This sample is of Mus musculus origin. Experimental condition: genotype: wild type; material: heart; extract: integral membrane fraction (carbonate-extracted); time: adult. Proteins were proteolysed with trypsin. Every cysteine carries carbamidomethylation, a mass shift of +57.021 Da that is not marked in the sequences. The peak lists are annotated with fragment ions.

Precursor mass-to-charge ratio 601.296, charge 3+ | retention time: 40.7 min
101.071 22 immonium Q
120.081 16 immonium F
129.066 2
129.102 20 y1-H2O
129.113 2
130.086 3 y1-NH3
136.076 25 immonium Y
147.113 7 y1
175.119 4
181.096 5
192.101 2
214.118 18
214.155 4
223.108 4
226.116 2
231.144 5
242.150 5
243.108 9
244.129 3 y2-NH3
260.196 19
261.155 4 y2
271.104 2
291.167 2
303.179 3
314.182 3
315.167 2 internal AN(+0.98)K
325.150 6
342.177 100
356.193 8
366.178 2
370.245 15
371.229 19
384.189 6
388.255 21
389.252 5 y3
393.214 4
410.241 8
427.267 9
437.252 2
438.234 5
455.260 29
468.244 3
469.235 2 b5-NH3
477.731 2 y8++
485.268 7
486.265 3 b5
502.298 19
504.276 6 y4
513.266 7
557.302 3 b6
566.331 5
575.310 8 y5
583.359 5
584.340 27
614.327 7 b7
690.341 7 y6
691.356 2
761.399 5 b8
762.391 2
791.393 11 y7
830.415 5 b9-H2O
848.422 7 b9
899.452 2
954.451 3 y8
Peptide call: KTGQAAGFSYTDAN(+0.98)KNK (98%)
PTMs: deamidation on N14; Molecular formula: C77H120N22O28; Theoretical neutral mass: 1800.8642 Da; Backbone bonds with an ion: 12 of 16; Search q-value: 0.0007; Source protein: Cytochrome c, somatic (Cycs, P62897); Protein positions: 40-56; Protein's organism: Mus musculus; Precursor neutral mass: 1800.866 Da